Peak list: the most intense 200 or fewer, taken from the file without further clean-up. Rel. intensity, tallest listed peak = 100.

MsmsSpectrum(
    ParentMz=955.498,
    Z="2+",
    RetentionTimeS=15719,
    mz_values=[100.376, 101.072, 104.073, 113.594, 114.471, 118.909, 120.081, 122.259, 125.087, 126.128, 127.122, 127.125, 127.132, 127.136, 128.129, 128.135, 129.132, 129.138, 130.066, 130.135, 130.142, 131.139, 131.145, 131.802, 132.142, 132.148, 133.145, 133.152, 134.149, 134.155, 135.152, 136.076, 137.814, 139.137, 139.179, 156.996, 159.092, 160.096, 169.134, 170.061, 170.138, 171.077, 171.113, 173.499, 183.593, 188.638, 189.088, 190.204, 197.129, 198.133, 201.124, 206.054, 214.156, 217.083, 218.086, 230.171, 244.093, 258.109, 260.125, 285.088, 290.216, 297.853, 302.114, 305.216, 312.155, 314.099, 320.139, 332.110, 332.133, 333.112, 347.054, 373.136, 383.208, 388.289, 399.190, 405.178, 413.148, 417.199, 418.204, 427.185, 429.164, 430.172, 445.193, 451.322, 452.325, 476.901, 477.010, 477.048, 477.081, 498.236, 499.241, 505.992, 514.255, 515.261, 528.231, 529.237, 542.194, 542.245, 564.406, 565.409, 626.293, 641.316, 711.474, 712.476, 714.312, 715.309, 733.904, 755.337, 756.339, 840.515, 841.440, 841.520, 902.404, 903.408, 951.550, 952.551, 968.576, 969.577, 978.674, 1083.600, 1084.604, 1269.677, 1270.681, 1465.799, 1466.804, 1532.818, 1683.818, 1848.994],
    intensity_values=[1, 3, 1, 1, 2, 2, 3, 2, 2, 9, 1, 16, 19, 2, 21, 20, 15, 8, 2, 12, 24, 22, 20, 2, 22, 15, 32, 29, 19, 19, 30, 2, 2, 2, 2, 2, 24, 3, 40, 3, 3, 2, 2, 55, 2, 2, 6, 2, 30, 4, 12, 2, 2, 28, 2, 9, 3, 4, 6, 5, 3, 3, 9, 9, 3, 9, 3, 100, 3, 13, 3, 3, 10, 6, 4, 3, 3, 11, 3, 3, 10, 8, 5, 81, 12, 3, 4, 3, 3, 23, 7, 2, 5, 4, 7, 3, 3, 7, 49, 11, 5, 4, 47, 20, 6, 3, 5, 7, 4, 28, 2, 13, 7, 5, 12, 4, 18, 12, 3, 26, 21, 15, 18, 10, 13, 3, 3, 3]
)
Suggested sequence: TDDIPVWDQEFLK[+304.2071]
Conf.: 99%
Lower-ranked matches: none
Modified residues: a TMTpro tag on K13
Calculated mass: 1908.9794 Da
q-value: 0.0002
Source protein: S-phase kinase-associated protein 1 (Skp1, Q9WTX5)
Taxon: Mus musculus
Observed mass: 1908.981 Da
Residues the ladder does not order: T1-D2
Explained peaks:
ion	m/z
imm Q	101.072
imm F	120.081
reporter	126.128
reporter	127.122
reporter	127.125
reporter	127.132
reporter	127.136
reporter	128.129
reporter	128.135
reporter	129.132
reporter	129.138
reporter	130.135
reporter	130.142
reporter	131.139
reporter	131.145
reporter	132.142
reporter	132.148
reporter	133.145
reporter	133.152
reporter	134.149
reporter	134.155
reporter	135.152
imm W	159.092
imm W isotope	160.096
internal PV-28	169.134
internal PV-28 isotope	170.138
a2	189.088
internal PV	197.129
internal PV isotope	198.133
b2	217.083
b2 isotope	218.086
internal DQ	244.093
internal QE	258.109
internal WD	302.114
cleaved tag	305.216
b3-18	314.099
b3	332.110
b3 isotope	333.112
internal DQE	373.136
internal PVW	383.208
internal QEF	405.178
a4	417.199
a4 isotope	418.204
b4-18	427.185
internal WDQ	430.172
b4	445.193
y1	451.322
y1 isotope	452.325
internal PVWD	498.236
internal PVWD isotope	499.241
a5	514.255
b5	542.245
y2	564.406
y2 isotope	565.409
internal PVWDQ	626.293
b6	641.316
y3	711.474
y3 isotope	712.476
internal PVWDQE	755.337
internal PVWDQE isotope	756.339
y4	840.515
y4 isotope	841.520
y5-17	951.550
y5-17 isotope	952.551
y5	968.576
y5 isotope	969.577
y6	1083.600
y6 isotope	1084.604
y7	1269.677
y7 isotope	1270.681
y9	1465.799
y9 isotope	1466.804

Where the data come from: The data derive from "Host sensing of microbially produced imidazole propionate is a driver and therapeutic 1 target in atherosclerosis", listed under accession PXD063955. Taxon: Mus musculus. Digestion: trypsin. These are HCD spectra acquired on Orbitrap Fusion.